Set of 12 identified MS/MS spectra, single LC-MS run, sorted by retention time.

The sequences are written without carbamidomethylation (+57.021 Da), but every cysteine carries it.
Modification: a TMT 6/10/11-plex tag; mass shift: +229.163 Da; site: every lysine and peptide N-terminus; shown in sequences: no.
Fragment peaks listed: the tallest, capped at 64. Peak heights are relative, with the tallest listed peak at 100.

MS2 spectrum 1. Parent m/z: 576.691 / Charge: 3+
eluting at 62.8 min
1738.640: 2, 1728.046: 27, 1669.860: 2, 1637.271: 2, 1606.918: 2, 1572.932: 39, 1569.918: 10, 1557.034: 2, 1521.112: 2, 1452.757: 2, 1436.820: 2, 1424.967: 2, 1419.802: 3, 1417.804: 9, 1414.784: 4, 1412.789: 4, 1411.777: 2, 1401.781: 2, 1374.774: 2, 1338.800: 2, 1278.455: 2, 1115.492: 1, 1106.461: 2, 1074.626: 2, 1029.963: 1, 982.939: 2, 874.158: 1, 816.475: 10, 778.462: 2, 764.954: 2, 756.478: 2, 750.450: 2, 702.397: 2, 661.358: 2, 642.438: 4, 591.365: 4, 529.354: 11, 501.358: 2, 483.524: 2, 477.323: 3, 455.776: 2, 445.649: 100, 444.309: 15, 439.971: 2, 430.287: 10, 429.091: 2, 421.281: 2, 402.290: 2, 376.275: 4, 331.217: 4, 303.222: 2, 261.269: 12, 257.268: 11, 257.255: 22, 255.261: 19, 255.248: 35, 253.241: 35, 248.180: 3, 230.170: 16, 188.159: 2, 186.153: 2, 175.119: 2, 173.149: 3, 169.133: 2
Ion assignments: 376.275: y1 +K, 477.323: y2 +T, 591.365: y3 +N, 816.475: y5 +PQ, 331.217: b1 +T, 430.287: b2 +V, 529.354: b3 +V, 642.438: b4 +L, 756.478: b5 +N, 702.397: y4-NH3, 303.222: a1, 402.290: a2, 501.358: a3, 1728.046: precursor, 230.170: intact tag
Shortlist: {"TVVLNRPQNTK": "90%"}

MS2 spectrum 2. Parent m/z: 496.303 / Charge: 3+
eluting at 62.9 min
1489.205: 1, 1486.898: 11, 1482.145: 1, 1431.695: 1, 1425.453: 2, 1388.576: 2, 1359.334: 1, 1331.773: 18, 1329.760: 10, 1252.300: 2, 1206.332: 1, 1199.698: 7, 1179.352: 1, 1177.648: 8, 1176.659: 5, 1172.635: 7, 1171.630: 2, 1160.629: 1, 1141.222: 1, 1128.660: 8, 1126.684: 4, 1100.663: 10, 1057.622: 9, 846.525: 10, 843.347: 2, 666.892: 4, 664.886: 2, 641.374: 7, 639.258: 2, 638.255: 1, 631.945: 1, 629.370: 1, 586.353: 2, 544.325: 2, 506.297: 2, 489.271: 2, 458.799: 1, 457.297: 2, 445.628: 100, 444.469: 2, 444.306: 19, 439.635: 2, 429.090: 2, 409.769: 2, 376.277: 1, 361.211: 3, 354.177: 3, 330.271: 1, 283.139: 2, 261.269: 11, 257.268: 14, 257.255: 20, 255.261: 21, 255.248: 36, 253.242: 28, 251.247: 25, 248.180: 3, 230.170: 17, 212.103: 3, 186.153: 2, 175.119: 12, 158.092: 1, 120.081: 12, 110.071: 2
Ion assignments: 175.119: y1 +R, 544.325: y5, 641.374: y6 +P, 1126.684: y8 +QK, 361.211: b1 +M, 489.271: b2 +Q, 846.525: b3 +K, 1057.622: b5 +PN, 1128.660: b6 +A, 1199.698: b7 +A, 158.092: y1-NH3, 1100.663: a6, 1486.898: precursor, 230.170: intact tag
Shortlist: {"MQKPNAAIR": "90%"}

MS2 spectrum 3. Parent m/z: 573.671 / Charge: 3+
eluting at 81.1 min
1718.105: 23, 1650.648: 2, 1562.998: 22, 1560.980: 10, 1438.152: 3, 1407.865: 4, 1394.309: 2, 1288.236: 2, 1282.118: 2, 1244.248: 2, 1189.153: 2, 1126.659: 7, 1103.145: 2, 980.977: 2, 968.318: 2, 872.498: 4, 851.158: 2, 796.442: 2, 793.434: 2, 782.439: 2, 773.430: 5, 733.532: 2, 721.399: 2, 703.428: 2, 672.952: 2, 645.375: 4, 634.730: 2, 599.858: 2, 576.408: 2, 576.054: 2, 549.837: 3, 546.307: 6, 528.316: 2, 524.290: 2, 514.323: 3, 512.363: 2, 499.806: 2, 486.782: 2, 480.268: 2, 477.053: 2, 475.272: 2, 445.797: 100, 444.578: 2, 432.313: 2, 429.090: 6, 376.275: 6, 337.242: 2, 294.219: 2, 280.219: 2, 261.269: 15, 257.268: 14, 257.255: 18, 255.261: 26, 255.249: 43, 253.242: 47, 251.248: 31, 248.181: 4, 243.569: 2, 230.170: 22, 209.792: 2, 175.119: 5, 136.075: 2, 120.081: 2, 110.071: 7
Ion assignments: 175.119: y1 +R, 721.399: y7, 294.219: b1^2 +K, 499.806: b5^2, 528.316: b6^2 +G, 1126.659: b7 +A, 120.081: imm F, 230.170: intact tag
Shortlist: {"KNPEAGAAFLSR": "90%"}

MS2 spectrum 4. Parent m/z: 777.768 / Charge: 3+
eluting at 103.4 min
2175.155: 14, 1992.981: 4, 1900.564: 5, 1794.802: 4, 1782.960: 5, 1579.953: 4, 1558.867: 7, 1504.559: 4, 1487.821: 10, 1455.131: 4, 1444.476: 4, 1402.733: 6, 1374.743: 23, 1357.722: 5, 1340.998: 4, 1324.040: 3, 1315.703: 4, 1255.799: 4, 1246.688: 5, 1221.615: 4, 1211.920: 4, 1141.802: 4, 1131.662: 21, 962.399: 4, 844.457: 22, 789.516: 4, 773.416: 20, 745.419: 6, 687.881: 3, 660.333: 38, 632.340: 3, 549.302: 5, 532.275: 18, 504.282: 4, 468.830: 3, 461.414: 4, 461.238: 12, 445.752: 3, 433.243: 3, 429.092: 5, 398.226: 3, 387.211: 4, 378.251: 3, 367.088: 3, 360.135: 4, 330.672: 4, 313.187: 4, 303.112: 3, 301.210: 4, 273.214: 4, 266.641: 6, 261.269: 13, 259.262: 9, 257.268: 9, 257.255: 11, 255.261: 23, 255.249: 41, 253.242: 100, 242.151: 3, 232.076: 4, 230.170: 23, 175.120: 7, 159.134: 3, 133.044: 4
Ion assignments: 175.120: y1 +R, 789.516: y5, 1131.662: y8 +NEV, 1246.688: y9 +D, 1374.743: y11 +GA, 687.881: y11^2, 1487.821: y12 +L, 1558.867: y13 +A, 301.210: b1 +A, 461.238: b2 +C, 532.275: b3 +A, 660.333: b4 +Q, 773.416: b5 +L, 844.457: b6 +A, 1357.722: y11-NH3, 1782.960: y15-NH3, 273.214: a1, 433.243: a2, 504.282: a3, 632.340: a4, 745.419: a5, 242.151: internal ALG, 313.187: internal AQL, 360.135: internal CAQ, 133.044: imm C(cam), 230.170: intact tag
Shortlist: {"ACAQLALGADNEVLKSGR": "99%"}

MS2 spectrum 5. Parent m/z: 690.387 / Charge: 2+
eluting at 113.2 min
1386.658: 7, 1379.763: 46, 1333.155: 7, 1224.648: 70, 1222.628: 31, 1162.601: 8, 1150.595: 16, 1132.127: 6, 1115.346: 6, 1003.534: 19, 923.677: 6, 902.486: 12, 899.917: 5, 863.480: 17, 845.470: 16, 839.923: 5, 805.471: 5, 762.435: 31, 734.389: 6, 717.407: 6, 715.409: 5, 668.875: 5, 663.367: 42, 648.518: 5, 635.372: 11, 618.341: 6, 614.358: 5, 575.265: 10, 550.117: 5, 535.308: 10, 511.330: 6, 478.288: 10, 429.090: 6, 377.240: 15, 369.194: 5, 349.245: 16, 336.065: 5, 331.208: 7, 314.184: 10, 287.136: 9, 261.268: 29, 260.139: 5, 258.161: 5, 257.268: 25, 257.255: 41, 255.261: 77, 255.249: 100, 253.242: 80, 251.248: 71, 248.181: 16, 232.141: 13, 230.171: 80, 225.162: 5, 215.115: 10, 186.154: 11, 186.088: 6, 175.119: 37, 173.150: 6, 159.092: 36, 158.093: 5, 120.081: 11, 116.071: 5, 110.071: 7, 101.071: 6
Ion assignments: 175.119: y1 +R, 232.141: y2 +G, 331.208: y3 +V, 618.341: y5 +TW, 717.407: y6 +V, 845.470: y7 +Q, 902.486: y8 +G, 1003.534: y9 +T, 377.240: b1 +F, 478.288: b2 +T, 535.308: b3 +G, 663.367: b4 +Q, 762.435: b5 +V, 863.480: b6 +T, 158.093: y1-NH3, 215.115: y2-NH3, 314.184: y3-NH3, 349.245: a1, 635.372: a4, 1379.763: precursor, 287.136: internal TGQ, 101.071: imm Q, 120.081: imm F, 159.092: imm W, 230.171: intact tag
Shortlist: {"FTGQVTWVGR": "99%"}

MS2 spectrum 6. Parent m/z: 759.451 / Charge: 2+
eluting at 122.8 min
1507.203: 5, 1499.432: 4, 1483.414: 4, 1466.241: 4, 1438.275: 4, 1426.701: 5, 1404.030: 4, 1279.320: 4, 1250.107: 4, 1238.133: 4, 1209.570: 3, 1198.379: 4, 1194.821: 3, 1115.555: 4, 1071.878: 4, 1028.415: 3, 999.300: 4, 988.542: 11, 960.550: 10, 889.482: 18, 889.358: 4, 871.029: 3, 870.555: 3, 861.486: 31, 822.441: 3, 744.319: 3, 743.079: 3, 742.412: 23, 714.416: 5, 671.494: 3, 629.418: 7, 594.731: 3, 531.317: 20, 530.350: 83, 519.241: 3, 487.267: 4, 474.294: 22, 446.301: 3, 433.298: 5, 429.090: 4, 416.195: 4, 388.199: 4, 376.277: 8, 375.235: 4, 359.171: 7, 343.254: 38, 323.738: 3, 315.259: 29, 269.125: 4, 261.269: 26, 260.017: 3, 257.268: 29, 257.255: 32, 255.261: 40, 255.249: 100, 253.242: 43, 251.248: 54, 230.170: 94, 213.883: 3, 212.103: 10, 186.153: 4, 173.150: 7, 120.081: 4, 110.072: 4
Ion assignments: 376.277: y1 +K, 433.298: y2 +G, 530.350: y3 +P, 629.418: y4 +V, 343.254: b1 +I, 474.294: b2 +M, 531.317: b3 +G, 742.412: b5 +PN, 889.482: b6 +F, 988.542: b7 +V, 315.259: a1, 446.301: a2, 714.416: a5, 861.486: a6, 960.550: a7, 269.125: internal GPN, 359.171: internal PNF, 416.195: internal GPNF, 120.081: imm F, 230.170: intact tag
Shortlist: {"IMGPNFVPGK": "99%"}

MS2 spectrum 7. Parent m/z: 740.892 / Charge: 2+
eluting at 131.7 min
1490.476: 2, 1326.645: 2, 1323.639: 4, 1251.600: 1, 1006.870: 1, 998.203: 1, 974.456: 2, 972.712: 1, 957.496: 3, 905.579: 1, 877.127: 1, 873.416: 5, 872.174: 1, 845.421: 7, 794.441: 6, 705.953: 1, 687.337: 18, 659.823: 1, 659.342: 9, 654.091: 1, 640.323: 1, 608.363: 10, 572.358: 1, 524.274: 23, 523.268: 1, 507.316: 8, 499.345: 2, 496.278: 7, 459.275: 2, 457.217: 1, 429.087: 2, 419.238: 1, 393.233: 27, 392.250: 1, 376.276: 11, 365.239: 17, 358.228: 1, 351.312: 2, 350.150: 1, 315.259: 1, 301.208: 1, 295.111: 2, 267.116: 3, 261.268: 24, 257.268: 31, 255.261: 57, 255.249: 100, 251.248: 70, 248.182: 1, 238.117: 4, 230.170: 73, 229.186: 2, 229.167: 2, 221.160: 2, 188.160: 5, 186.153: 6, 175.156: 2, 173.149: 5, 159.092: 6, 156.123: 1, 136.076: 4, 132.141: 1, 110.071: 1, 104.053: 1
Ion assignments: 376.276: y1 +K, 507.316: y2 +M, 608.363: y3 +T, 794.441: y4 +W, 393.233: b1 +Y, 524.274: b2 +M, 687.337: b3 +Y, 873.416: b4 +W, 974.456: b5 +T, 365.239: a1, 496.278: a2, 659.342: a3, 845.421: a4, 104.053: imm M, 136.076: imm Y, 159.092: imm W, 230.170: intact tag
Shortlist: {"YMYWTMK": "99%"}

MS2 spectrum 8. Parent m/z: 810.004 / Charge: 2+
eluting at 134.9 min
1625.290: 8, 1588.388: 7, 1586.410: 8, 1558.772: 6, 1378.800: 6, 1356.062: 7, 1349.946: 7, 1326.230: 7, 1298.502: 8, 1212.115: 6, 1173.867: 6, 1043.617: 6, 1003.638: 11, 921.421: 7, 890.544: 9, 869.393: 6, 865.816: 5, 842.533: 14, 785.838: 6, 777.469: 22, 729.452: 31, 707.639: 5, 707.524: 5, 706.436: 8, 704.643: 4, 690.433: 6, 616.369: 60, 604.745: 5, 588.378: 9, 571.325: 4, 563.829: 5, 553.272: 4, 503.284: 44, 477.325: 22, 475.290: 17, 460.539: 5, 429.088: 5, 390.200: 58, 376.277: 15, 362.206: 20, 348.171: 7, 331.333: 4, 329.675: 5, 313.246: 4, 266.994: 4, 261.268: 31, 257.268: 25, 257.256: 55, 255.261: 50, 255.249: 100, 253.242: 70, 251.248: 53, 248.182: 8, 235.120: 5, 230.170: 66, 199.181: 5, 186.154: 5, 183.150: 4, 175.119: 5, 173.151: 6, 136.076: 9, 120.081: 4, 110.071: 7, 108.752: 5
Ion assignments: 376.277: y1 +K, 477.325: y2 +T, 690.433: y4 +NV, 777.469: y5 +S, 890.544: y6 +L, 1003.638: y7 +I, 390.200: b1 +C, 503.284: b2 +L, 616.369: b3 +I, 729.452: b4 +I, 842.533: b5 +L, 1043.617: b7 +SN, 362.206: a1, 475.290: a2, 588.378: a3, 230.170: intact tag
Shortlist: {"CLIILSNVTK": "99%"}

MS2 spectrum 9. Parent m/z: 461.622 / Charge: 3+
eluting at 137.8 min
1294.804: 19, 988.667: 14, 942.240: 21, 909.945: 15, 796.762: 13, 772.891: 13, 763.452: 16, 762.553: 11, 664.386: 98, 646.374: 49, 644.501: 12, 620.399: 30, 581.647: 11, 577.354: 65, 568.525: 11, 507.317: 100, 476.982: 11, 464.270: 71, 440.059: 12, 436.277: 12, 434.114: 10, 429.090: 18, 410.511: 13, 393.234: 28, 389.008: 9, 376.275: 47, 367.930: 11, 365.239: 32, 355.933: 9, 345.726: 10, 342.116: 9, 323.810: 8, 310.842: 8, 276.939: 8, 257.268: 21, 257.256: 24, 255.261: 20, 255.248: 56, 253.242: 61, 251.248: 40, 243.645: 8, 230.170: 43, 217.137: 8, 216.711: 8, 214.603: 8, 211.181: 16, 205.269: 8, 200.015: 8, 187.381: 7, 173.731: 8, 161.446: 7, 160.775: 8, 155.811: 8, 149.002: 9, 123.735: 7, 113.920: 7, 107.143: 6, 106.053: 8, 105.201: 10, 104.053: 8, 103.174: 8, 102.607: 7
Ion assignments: 376.275: y1 +K, 507.317: y2 +M, 620.399: y3 +L, 393.234: b1 +Y, 464.270: b2 +A, 577.354: b3 +L, 664.386: b4 +S, 763.452: b5 +V, 646.374: b4-H2O, 365.239: a1, 436.277: a2, 104.053: imm M, 230.170: intact tag
Shortlist: {"YALSVLMK": "99%"}

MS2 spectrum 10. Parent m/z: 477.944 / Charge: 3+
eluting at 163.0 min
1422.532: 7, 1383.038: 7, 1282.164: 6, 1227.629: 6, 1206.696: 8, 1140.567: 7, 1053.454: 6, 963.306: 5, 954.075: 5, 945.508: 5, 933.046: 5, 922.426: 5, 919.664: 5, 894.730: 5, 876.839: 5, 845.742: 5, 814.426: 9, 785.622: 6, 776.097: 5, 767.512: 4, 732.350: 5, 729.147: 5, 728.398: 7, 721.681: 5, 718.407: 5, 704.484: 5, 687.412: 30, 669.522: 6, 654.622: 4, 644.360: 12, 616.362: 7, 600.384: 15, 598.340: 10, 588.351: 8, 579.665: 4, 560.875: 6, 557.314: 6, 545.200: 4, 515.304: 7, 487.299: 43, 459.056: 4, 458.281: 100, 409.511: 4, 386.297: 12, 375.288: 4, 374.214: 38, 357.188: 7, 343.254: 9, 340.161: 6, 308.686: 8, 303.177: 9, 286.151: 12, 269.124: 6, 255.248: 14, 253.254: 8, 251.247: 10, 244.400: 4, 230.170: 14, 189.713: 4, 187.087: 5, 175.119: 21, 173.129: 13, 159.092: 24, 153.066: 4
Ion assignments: 175.119: y1 +R, 303.177: y2 +Q, 374.214: y3 +A, 487.299: y4 +L, 600.384: y5 +L, 687.412: y6 +S, 343.254: b1 +L, 458.281: b2 +D, 644.360: b3 +W, 286.151: y2-NH3, 357.188: y3-NH3, 814.426: b5-H2O, 616.362: a3, 159.092: imm W, 230.170: intact tag
Shortlist: {"LDWTSLLAQR": "99%"}

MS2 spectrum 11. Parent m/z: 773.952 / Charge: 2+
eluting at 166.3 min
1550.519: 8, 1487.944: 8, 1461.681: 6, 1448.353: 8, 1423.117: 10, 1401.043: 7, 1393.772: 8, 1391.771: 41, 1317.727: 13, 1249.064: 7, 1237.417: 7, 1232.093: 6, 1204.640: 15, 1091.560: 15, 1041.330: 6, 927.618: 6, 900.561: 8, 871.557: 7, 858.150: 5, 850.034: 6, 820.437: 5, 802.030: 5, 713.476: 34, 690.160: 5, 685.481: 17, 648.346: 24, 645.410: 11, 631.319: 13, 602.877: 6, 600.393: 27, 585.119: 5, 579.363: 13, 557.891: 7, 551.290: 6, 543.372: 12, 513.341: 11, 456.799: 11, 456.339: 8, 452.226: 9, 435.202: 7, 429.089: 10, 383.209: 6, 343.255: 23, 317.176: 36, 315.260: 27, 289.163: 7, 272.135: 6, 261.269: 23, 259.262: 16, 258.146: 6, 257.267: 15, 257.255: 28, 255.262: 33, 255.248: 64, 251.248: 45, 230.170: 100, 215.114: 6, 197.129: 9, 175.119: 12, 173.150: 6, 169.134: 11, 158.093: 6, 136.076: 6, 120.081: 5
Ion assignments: 175.119: y1 +R, 289.163: y3 +GG, 452.226: y4 +Y, 551.290: y5 +V, 648.346: y6 +P, 1091.560: y10, 1204.640: y11 +L, 343.255: b1 +I, 456.339: b2 +L, 543.372: b3 +S, 600.393: b4 +G, 713.476: b5 +L, 158.093: y1-NH3, 215.114: y2-NH3, 272.135: y3-NH3, 435.202: y4-NH3, 631.319: y6-NH3, 315.260: a1, 685.481: a5, 258.146: internal LSG, 383.209: internal WPV, 136.076: imm Y, 230.170: intact tag
Shortlist: {"ILSGLWPVYGGR": "99%"}

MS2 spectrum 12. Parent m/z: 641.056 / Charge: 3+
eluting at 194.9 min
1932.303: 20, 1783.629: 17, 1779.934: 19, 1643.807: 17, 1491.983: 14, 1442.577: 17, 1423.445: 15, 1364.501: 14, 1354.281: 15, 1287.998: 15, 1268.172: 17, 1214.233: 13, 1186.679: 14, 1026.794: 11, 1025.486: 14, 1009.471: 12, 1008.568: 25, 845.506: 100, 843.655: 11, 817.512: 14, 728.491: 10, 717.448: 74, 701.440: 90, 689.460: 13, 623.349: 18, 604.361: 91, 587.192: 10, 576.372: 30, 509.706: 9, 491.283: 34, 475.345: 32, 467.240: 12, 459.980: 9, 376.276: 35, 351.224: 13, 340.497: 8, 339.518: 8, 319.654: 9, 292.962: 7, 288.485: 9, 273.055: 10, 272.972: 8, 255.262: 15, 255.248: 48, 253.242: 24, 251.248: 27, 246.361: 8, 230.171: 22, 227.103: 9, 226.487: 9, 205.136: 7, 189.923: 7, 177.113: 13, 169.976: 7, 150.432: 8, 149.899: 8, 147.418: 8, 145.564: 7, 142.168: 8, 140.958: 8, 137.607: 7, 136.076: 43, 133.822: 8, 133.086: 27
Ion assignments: 376.276: y1 +K, 475.345: y2 +V, 701.440: y4 +PE, 351.224: y4^2, 491.283: b2 +FN, 604.361: b3 +L, 717.448: b4 +L, 845.506: b5 +Q, 1008.568: b6 +Y, 576.372: a3, 817.512: a5, 227.103: internal PE, 136.076: imm Y, 230.171: intact tag
Shortlist: {"FNLLQYIVPEVK": "99%"}

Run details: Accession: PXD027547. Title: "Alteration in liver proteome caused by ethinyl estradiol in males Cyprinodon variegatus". Origin (species): Cyprinodon variegatus. Liver proteins extracted in urea/thiourea/CHAPS by sonication, acetone precipitated, trypsin digested, TMT10-plex labelled, pooled, high-pH reversed-phase fractionated into 8 fractions; nanoLC (EASY-nLC) ESI-MS/MS on LTQ Orbitrap Elite. Conditions of this sample: run type: fraction series; material: liver; sex: male; TMT mix: 5 ethinyl estradiol 100 ng/L pools and 5 solvent control (DMSO) pools; time: 7 days exposure. Digested with trypsin. The instrument was LTQ Orbitrap Elite.